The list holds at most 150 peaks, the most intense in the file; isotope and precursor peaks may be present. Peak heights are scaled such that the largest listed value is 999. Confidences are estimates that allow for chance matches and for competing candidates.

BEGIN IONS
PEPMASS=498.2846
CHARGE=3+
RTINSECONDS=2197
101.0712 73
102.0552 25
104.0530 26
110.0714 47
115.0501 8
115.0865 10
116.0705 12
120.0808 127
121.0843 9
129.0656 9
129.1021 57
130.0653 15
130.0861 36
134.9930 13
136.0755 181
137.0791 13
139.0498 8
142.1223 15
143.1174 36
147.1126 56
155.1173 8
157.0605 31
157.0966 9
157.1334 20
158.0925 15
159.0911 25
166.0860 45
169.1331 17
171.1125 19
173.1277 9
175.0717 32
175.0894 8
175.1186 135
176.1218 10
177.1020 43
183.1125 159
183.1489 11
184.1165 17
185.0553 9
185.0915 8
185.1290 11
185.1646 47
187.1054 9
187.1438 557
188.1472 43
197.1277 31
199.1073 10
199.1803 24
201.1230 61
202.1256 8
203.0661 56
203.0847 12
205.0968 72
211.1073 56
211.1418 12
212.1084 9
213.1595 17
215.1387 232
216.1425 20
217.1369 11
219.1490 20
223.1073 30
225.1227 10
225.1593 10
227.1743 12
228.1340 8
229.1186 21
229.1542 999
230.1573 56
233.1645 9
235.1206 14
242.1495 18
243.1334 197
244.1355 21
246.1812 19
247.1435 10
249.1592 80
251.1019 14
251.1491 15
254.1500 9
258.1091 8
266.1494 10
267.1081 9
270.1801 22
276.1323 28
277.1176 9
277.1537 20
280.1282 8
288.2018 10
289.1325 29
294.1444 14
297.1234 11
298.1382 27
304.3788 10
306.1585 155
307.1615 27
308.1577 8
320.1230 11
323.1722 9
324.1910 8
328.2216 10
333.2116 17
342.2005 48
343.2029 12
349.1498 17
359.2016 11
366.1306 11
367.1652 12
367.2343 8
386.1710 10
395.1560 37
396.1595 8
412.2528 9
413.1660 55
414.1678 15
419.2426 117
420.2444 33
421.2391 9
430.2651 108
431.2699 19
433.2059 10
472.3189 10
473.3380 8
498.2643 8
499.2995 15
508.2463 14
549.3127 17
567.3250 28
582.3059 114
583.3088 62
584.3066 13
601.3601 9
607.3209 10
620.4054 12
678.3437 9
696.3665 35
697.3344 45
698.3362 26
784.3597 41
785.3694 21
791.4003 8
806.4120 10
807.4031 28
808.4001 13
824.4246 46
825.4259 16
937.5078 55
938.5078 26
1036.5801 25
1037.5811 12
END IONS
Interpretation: TLLEVLQEHPSVK
Match probability: 0.99
Modifications: none; Formula: C67H113N17O21; Calculated mass: 1491.8297 Da; Mass error: +1.5 ppm; Cleavages seen: 11 of 12; Protein match: NADPH--hemoprotein reductase (PCOR1329_LOCUS61296, A0ABN9VXB3); Protein positions: 417-429
Peaks accounted for: immonium Q 101.0712, immonium E 102.0552, immonium H 110.0714, y1-H2O 129.1021, y1-NH3 130.0861, y1 147.1126, PS-CO internal 157.0966, PS internal 185.0915, VL-CO internal 185.1646, SV internal 187.1054, a2 187.1438, a2 isotope 188.1472, b2-H2O 197.1277, LL-CO internal 199.1803, EV-CO internal 201.1230, EV-CO internal isotope 202.1256, EV-H2O internal 211.1073, EV-H2O internal isotope 212.1084, VL internal 213.1595, b2 215.1387, b2 isotope 216.1425, LE-H2O internal 225.1227, LL internal 227.1743, EV internal 229.1186, y2-NH3 229.1542, y2-NH3 isotope 230.1573, HP internal 235.1206, LQ internal 242.1495, LE internal 243.1334, LE internal isotope 244.1355, y2 246.1812, QE internal 258.1091, EH internal 267.1081, LEV-H2O internal 324.1910, b3 328.2216, y3 333.2116, LEV internal 342.2005, LEV internal isotope 343.2029, y4-H2O 412.2528, y4 430.2651, y4 isotope 431.2699, y5-H2O 549.3127, y5 567.3250, y6 696.3665, y7-H2O 806.4120, y7-NH3 807.4031, y7-NH3 isotope 808.4001, y7 824.4246, y7 isotope 825.4259, y8 937.5078, y8 isotope 938.5078, y9 1036.5801, y9 isotope 1037.5811

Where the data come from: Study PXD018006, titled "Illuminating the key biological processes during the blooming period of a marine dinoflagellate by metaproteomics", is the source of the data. The biological material was derived from Prorocentrum donghaiense. Sample details: material: cells (field phytoplankton); setting: coastal sea, dinoflagellate bloom area; extract: tryptic peptides, high-pH reversed-phase fraction. The digestion used trypsin. Fragmentation: HCD; instrument: Q Exactive HF.